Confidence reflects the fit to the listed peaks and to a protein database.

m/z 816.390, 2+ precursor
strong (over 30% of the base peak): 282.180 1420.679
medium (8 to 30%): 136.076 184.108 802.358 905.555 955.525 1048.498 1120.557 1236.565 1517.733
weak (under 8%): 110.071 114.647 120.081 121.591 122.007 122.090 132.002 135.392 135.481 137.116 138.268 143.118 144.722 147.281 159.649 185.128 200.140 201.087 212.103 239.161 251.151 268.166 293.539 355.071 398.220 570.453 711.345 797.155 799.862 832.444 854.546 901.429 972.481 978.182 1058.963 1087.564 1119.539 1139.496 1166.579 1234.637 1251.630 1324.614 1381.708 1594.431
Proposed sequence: NPPGFAFVEFEDPR[Label:13C(6)15N(4)], high, 99%
Modifications: a heavy SILAC label on R14 | Chemical formula: C70[13C]6H104N14[15N]4O22 | Monoisotopic mass: 1630.7655 Da | Share of listed intensity explained: 51% | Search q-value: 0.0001 | Residues whose order the peaks leave open: P3-F5, E9-D12
Marked peaks: 282.18 is y2 | 1420.68 is y12 | 1517.73 is y13 | 184.11 is a2 | 1048.50 is y8 | 802.36 is y6 | 1119.54 is y9 | 120.08 is Imm-F | 185.13 is y1 | 212.10 is b2 | 901.43 is y7

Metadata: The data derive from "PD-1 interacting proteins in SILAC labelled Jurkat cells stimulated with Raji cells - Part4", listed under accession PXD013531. Sample source (organism): Homo sapiens. The sample: strain: Jurkat T cells with heavy-labelled Raji B cells; material: PD-1-OST affinity-purified complexes from cell lysate; extract: Strep-Tactin affinity purification. Cleavage enzyme: trypsin. Run on Orbitrap Fusion Lumos. Multiply charged fragments may be listed at their singly charged m/z, since the data were charge-deconvoluted.